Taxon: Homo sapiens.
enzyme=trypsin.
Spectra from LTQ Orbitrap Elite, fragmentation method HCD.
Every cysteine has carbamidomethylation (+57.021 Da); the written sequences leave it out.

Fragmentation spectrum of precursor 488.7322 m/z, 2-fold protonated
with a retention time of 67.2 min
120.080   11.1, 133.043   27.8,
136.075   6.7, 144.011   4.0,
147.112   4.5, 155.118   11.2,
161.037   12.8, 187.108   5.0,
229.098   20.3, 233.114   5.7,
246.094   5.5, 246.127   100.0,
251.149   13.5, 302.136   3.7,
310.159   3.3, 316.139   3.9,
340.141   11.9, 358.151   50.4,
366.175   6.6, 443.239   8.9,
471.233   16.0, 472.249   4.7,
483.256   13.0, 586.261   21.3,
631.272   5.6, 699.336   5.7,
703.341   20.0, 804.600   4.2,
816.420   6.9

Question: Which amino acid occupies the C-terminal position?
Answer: Valine, i.e. V.

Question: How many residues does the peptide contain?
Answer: 8 amino acid residues.

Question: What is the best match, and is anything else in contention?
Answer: CLGYHLDV (99%)

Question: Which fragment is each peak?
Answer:
* 133.043 = a(1)
* 136.075 = imm Y
* 233.114 = y(2)
* 246.127 = a(2)
* 251.149 = int HL
* 316.139 = b(5)++
* 358.151 = int GYH
* 366.175 = int HLD
* 471.233 = int LGYH
* 483.256 = y(4)
* 631.272 = b(5)
* 703.341 = y(6)
* 816.420 = y(7)

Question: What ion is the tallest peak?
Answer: Ion a(2) is the peak at m/z 246.127: the first 2 residues (CL), charge 1+, minus CO.

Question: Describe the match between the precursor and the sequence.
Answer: The mass error is +1.5 ppm, as the calculated m/z is 488.7315.